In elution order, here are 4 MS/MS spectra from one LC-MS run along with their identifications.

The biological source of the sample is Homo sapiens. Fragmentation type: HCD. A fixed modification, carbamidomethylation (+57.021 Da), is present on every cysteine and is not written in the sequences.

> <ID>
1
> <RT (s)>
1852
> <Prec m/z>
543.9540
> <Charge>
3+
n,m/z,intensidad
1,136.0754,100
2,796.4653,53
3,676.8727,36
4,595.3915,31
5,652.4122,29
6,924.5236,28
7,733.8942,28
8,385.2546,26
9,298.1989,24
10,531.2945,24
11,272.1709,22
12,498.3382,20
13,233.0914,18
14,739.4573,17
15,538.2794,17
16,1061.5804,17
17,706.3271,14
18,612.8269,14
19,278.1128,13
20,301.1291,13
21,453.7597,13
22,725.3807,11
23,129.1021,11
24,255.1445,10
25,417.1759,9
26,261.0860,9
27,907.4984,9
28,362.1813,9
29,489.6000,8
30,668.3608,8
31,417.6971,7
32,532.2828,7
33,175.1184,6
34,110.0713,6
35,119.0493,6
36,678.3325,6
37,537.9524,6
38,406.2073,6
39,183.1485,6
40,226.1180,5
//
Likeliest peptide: (carb)-HPKYHQGSGPILPR
Certainty: very likely, 90%
Other possibilities: n/a
Marked peaks: immonium H 110.0713, immonium Y 136.0754, y(1) 175.1184, y(2)-17 255.1445, y(2) 272.1709, y(5)^2 298.1989, internal-YH 301.1291, y(3) 385.2546, y(9)-18^2 453.7597, y(4) 498.3382, y(10)^2 531.2945, prec-18^3 537.9524, prec-17^3 538.2794, y(5) 595.3915, y(11)^2 612.8269, y(6) 652.4122, y(12)-17^2 668.3608, y(12)^2 676.8727, y(8) 796.4653, y(9)-17 907.4984, y(9) 924.5236, y(10) 1061.5804

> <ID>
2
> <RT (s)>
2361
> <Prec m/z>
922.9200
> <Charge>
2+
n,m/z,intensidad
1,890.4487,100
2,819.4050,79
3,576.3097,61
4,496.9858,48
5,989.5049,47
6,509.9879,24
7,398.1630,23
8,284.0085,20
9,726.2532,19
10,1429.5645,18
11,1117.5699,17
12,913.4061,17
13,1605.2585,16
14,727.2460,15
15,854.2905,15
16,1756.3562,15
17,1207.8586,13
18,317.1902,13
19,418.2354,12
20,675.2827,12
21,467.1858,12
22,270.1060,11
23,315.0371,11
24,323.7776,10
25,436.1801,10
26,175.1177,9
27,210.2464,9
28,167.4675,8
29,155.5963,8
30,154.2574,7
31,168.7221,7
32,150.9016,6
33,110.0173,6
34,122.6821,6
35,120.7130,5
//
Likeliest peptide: (ac)-QPGDQCQVAGWGTTAAR
Certainty: near certain, 99%
Other possibilities: n/a
Marked peaks: y(1) 175.1177, internal-PGD 270.1060, y(3) 317.1902, internal-PGDQ 398.1630, y(4) 418.2354, y(6) 576.3097, y(8) 819.4050, y(9) 890.4487, y(10) 989.5049, y(11) 1117.5699

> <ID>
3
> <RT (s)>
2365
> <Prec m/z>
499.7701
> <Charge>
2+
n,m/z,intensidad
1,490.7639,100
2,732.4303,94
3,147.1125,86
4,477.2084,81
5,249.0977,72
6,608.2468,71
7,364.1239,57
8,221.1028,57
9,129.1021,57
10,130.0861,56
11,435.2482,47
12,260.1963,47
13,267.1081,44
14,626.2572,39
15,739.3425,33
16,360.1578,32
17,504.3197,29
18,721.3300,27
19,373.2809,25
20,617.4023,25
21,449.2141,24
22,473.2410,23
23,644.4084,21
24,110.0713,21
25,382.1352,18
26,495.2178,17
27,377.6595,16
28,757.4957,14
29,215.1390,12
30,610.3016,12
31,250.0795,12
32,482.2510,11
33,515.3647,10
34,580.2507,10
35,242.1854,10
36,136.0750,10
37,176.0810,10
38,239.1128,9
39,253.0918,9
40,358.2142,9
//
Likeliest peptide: EHDLMLLK
Certainty: near certain, 99%
Other possibilities: n/a
Marked peaks: immonium H 110.0713, y(1)-18 129.1021, y(1)-17 130.0861, y(1) 147.1125, a(2) 239.1128, y(2)-18 242.1854, b(2)-18 249.0977, internal-HD 253.0918, y(2) 260.1963, b(2) 267.1081, internal-LML 358.2142, internal-DLM 360.1578, b(3)-18 364.1239, y(3) 373.2809, b(3) 382.1352, y(7)^2 435.2482, internal-DLML 473.2410, b(4)-18 477.2084, prec-18^2 490.7639, b(4) 495.2178, y(4) 504.3197, b(5)-18 608.2468, y(5) 617.4023, b(5) 626.2572, b(6)-18 721.3300, y(6) 732.4303, b(6) 739.3425

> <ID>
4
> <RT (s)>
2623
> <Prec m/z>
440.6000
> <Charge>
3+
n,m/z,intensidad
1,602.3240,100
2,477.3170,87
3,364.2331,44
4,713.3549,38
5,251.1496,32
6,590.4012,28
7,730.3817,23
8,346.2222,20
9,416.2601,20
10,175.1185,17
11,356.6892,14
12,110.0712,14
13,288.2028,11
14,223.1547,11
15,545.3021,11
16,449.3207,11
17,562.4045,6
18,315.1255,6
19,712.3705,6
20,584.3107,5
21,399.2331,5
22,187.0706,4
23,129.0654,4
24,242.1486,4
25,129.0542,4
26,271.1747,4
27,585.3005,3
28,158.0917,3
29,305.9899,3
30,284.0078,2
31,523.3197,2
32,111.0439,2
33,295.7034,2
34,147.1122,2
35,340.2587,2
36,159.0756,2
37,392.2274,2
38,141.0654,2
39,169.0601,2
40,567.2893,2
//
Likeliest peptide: HLLLLQGEQLR
Certainty: very likely, 90%
Other possibilities: n/a
Marked peaks: immonium H 110.0712, y(1)-17 158.0917, internal-GE-28 159.0756, internal-GE-18 169.0601, y(1) 175.1185, internal-GE 187.0706, a(2) 223.1547, internal-LQ 242.1486, b(2) 251.1496, y(2)-17 271.1747, y(2) 288.2028, b(5)^2 295.7034, internal-LLL 340.2587, b(3)-18 346.2222, y(6)-18^2 356.6892, b(3) 364.2331, y(3)-17 399.2331, y(3) 416.2601, a(4) 449.3207, b(4) 477.3170, y(4) 545.3021, a(5) 562.4045, y(5)-18 584.3107, y(5)-17 585.3005, b(5) 590.4012, y(5) 602.3240, y(6)-18 712.3705, y(6)-17 713.3549, y(6) 730.3817